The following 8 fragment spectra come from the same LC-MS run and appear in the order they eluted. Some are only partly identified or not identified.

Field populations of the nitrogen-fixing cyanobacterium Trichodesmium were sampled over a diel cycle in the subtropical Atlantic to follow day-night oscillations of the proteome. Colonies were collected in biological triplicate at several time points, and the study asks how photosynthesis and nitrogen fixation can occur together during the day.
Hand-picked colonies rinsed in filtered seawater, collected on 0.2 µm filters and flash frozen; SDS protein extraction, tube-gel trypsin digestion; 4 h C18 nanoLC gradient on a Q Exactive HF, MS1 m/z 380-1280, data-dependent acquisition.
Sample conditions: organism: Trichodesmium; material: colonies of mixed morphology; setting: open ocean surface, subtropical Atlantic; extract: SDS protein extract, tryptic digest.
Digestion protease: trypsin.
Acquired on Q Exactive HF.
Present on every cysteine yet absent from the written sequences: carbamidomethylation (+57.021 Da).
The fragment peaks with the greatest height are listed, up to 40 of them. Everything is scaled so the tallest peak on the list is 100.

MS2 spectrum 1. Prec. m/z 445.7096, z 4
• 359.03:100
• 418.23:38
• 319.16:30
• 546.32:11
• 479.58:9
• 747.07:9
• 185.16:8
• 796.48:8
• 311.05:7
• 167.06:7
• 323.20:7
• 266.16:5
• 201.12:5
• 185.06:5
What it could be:
#1 NDDGTRAEM[Oxidation]EVKVGDK: 0.90
Explained peaks: 319.16 is y3, 323.20 is y6++, 418.23 is y4, 546.32 is y5

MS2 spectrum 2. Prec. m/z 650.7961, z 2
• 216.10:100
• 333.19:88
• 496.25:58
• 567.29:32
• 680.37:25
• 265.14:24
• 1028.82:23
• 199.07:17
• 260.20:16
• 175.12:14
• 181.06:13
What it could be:
#1 TNEEM[Oxidation]IAYWK: 0.99
Explained peaks: 199.07 is b2-NH3, 216.10 is b2, 333.19 is y2, 496.25 is y3, 567.29 is y4, 680.37 is y5

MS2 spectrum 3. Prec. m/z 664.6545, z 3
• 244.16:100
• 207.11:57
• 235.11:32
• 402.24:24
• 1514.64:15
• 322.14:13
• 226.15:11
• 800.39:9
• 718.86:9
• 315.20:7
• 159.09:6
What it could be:
#1 YASAYYGPFRDALDSAPK: 0.90
Explained peaks: 207.11 is a2, 226.15 is y2-H2O, 235.11 is b2, 244.16 is y2, 315.20 is y3, 322.14 is b3, 402.24 is y4, 718.86 is y13++, 800.39 is y14++

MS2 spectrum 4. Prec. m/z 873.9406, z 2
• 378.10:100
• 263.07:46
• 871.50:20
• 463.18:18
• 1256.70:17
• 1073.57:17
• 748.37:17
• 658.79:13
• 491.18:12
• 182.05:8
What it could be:
#1 DM[Oxidation]DLALNSPTWNLIK: 0.90
Explained peaks: 263.07 is b2, 378.10 is b3, 491.18 is b4, 871.50 is y7, 1256.70 is y11

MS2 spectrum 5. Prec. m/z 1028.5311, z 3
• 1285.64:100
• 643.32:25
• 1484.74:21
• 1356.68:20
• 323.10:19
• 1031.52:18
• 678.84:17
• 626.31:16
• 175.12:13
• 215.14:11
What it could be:
#1 ITEDDEKKLLEATIQAPTSFNIQHWR: 0.60
Explained peaks: 175.12 is y1, 215.14 is b2, 626.31 is y4, 643.32 is y10++, 678.84 is y11++, 1285.64 is y10, 1356.68 is y11, 1484.74 is y12

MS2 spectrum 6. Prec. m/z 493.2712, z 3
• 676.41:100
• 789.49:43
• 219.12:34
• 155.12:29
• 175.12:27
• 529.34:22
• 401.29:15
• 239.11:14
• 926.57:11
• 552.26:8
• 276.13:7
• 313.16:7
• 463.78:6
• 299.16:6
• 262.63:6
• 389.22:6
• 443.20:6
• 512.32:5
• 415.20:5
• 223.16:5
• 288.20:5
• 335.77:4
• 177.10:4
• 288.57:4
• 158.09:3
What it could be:
#1 M[Oxidation]VGFTHIFQLLR: 0.99
Explained peaks: 158.09 is y1-NH3, 175.12 is y1, 219.12 is a2, 239.11 is int. TH, 276.13 is int. FQ, 288.20 is y2, 389.22 is int. IFQ, 401.29 is y3, 443.20 is int. GFTH, 463.78 is y7++, 512.32 is y4-NH3, 529.34 is y4, 676.41 is y5, 789.49 is y6

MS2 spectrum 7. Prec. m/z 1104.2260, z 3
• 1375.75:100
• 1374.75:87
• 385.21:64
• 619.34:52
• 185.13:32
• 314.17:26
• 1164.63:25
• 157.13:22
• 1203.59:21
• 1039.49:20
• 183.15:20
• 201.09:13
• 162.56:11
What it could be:
#1 AIEAIMDGFRVM[Oxidation]PM[Oxidation]AEAAPLGDLFITVTGNK: 0.20
#2 AIEAIM[Oxidation]DGFRVMPM[Oxidation]AEAAPLGDLFITVTGNK: 0.20
#3 AIEAIM[Oxidation]DGFRVM[Oxidation]PMAEAAPLGDLFITVTGNK: 0.20
Explained peaks, assuming the first: 157.13 is a2, 185.13 is b2, 201.09 is int. EA, 314.17 is b3, 385.21 is b4, 619.34 is y6, 1164.63 is y11, 1374.75 is y13, 1375.75 is y13 iso1

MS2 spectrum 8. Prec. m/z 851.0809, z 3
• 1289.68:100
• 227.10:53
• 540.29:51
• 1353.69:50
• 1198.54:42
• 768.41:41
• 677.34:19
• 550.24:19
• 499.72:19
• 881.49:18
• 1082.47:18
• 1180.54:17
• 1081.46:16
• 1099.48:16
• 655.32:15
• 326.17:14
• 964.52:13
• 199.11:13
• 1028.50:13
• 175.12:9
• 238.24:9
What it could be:
#1 GVGGHTGGPYDTVPEVM[Oxidation]ILDAFFR: 0.90
Explained peaks: 175.12 is y1, 199.11 is int. PE-CO, 227.10 is int. PE, 326.17 is int. VPE, 499.72 is b11++, 540.29 is y4, 550.24 is b12++, 655.32 is y5, 677.34 is y11++, 768.41 is y6, 881.49 is y7, 964.52 is y8-CH4SO, 1081.46 is b12-H2O, 1082.47 is b12-H2O iso1, 1099.48 is b12, 1180.54 is b13-H2O, 1198.54 is b13, 1289.68 is y11-CH4SO, 1353.69 is y11